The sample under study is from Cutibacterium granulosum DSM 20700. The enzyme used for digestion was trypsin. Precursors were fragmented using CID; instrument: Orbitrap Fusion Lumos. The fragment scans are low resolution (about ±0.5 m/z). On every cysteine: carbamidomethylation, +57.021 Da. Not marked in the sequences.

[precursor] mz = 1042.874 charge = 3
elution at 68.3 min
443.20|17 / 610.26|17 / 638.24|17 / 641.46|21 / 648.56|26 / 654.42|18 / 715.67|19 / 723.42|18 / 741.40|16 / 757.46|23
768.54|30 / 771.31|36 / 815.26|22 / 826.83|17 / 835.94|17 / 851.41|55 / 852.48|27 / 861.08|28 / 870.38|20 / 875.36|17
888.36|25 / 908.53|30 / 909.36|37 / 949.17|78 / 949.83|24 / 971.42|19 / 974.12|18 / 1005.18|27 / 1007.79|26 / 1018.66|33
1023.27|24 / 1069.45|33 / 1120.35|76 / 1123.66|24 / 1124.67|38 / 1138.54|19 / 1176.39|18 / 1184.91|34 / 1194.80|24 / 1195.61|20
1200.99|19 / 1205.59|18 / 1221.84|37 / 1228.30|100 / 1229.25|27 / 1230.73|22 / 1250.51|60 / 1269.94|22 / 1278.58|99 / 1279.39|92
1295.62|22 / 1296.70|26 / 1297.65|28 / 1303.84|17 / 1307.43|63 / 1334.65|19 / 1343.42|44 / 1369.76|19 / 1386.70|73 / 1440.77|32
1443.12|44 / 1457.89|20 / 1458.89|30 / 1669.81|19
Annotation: no assignments
Peptide call: no reliable match